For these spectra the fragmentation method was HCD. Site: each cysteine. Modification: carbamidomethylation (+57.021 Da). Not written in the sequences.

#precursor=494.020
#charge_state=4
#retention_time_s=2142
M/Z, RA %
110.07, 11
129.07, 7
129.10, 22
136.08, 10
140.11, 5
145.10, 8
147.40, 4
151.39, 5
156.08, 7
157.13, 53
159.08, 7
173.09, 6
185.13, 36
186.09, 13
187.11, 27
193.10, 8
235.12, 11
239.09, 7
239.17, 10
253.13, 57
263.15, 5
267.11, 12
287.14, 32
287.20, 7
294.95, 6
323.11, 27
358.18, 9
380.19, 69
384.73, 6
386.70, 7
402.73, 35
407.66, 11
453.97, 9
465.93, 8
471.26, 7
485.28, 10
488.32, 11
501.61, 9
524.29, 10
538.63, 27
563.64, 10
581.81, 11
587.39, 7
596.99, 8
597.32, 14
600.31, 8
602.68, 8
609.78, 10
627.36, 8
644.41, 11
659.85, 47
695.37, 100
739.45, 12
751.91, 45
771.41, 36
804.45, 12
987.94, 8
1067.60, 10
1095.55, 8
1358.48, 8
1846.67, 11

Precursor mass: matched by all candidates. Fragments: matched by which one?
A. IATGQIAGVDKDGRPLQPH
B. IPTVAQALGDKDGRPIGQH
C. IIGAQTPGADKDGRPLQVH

Selected: A, IATGQIAGVDKDGRPLQPH. Ion types: b and y; matched: 13 for A, 1 for B and 2 for C.

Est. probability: 90%
Fragment matches: Imm-H = 110.07, internal AG = 129.07, internal AT-CO = 145.10, y1 = 156.08, a2 = 157.13, internal TG = 159.08, internal AT = 173.09, b2 = 185.13, internal GQ = 186.09, y2-H2O = 235.12, y2 = 253.13, internal TGQ = 287.14, y7++ = 402.73, b5 = 471.26, y14+++ = 501.61, y9++ = 524.29, y10++ = 581.81, y17+++ = 596.99, y17+++ M+1 = 597.32, y12++ = 659.85, y13++ = 695.37, y14++ = 751.91, y7 = 804.45